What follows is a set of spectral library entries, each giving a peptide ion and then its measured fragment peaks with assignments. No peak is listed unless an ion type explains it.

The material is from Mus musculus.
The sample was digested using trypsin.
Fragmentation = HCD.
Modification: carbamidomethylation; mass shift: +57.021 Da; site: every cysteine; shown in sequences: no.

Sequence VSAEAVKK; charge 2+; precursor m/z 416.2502
101.108 / 4% = immonium K
102.055 / 5% = immonium E
129.102 / 100% = y1-H2O
130.086 / 32% = y1-NH3
131.082 / 12% = int(SA-CO)
143.118 / 5% = int(AV-CO)
147.113 / 47% = y1
159.077 / 15% = int(SA)
159.113 / 39% = a2
169.097 / 13% = b2-H2O
171.113 / 8% = int(AV)
173.092 / 6% = int(AE-CO)
187.108 / 18% = b2
201.087 / 18% = int(AE)
228.171 / 13% = int(VK)
240.134 / 6% = b3-H2O
257.197 / 8% = y2-H2O
272.124 / 25% = int(AEA)
275.208 / 39% = y2
288.119 / 13% = int(SAE)
300.155 / 3% = int(EAV)
343.197 / 7% = b7^2+
359.156 / 34% = int(SAEA)
366.716 / 6% = y7^2+
371.193 / 6% = int(AEAV)
374.276 / 9% = y3
430.229 / 5% = a5
440.214 / 4% = b5-H2O
445.313 / 20% = y4
458.224 / 9% = b5
574.356 / 14% = y5
645.393 / 25% = y6
732.425 / 54% = y7
P(correct): 99%

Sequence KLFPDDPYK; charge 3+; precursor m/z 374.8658
101.108 / 9% = a1
120.081 / 53% = immonium F
129.102 / 100% = y1-H2O
130.087 / 38% = y1-NH3
136.076 / 36% = immonium Y
147.113 / 63% = y1
185.092 / 13% = int(PD-CO)
204.118 / 18% = y3^2+
213.087 / 33% = int(PD)
214.191 / 3% = a2
224.176 / 16% = b2-H2O
225.160 / 9% = b2-NH3
233.128 / 52% = int(PY-CO)
233.165 / 3% = int(LF-CO)
242.186 / 11% = b2
261.123 / 22% = int(PY)
261.161 / 2% = int(LF)
292.165 / 5% = b5-H2O^2+
310.176 / 41% = y2
328.114 / 26% = int(PDD)
360.156 / 10% = int(FPD)
361.260 / 14% = a3
371.244 / 35% = b3-H2O
372.227 / 18% = b3-NH3
389.254 / 49% = b3
407.229 / 65% = y3
475.181 / 3% = int(FPDD)
522.255 / 8% = y4
601.334 / 4% = b5
637.281 / 4% = y5
P(correct): 99%

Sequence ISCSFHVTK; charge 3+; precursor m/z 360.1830
110.072 / 61% = immonium H
120.081 / 25% = immonium F
129.102 / 100% = y1-H2O
130.086 / 64% = y1-NH3
133.043 / 15% = immonium C(cam)
147.113 / 65% = y1
173.129 / 16% = a2
201.123 / 8% = b2
230.150 / 8% = y2-H2O
240.134 / 16% = y6^3+
248.160 / 30% = y2
347.229 / 20% = y3
354.156 / 24% = int(SFH-H2O)
372.166 / 72% = int(SFH)
384.203 / 14% = int(FHV)
439.712 / 9% = y7^2+
471.235 / 23% = int(SFHV)
484.288 / 20% = y4
631.355 / 10% = y5
718.388 / 32% = y6
P(correct): 99%

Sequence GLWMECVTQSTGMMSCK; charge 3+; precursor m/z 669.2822
101.071 / 17% = immonium Q
102.055 / 6% = immonium E
104.053 / 12% = immonium M
129.102 / 17% = y1-H2O
133.043 / 10% = immonium C(cam)
143.118 / 36% = a2
147.113 / 16% = y1
159.092 / 100% = immonium W
171.113 / 8% = b2
307.143 / 19% = y2
357.192 / 17% = b3
394.176 / 30% = y3
421.121 / 12% = int(MEC)
447.169 / 6% = int(WME)
525.216 / 23% = y4
656.257 / 9% = y5
713.278 / 31% = y6
814.326 / 14% = y7
901.358 / 28% = y8
1012.393 / 7% = y9-NH3
1130.465 / 8% = y10
P(correct): 99%